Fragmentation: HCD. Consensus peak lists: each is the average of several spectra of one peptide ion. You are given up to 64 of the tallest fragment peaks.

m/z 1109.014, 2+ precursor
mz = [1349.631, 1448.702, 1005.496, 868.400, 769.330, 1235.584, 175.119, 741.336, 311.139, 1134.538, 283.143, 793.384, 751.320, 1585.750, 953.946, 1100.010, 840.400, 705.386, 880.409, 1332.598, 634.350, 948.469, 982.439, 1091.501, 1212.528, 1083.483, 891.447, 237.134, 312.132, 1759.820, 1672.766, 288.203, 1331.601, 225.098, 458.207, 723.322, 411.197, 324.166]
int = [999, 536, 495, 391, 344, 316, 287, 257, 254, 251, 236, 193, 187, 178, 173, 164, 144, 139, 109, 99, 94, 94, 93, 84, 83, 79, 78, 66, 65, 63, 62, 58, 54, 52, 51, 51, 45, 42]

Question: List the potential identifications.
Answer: YFFSSHVNTEGGGEASSTAIR (prob. 0.99)

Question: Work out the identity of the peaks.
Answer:
  175.119 y1+
  225.098 SH internal
  237.134 HV internal
  283.143 a2+
  288.203 y2+
  311.139 b2+
  312.132 SSH internal
  324.166 SHV internal
  411.197 SSHV internal
  458.207 b3+
  634.350 y6+
  705.386 y7+
  741.336 a6+
  751.320 b6-H2O+
  769.330 b6+
  793.384 y16++
  840.400 a7+
  868.400 b7+
  880.409 y18++
  891.447 y9+
  948.469 y10+
  953.946 y19++
  982.439 b8+
  1005.496 y11+
  1083.483 b9+
  1100.010 precursor-H2O++
  1134.538 y12+
  1212.528 b10+
  1235.584 y13+
  1331.601 y14-H2O+
  1332.598 y14-NH3+
  1349.631 y14+
  1448.702 y15+
  1585.750 y16+
  1672.766 y17+
  1759.820 y18+

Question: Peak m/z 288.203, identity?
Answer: m/z: 288.203 | Ion: y2+ | Description: the last 2 residues (IR), charge 1+

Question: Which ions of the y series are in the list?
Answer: y1, y2, y6, y7, y9, y10, y11, y12, y13, y14, y15, y16, y17, y18 and y19.

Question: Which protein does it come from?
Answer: RNA polymerase sigma-54 factor (rpoN, P24255), residues 401 to 421.

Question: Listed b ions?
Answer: b2, b3, b6, b7, b8, b9 and b10.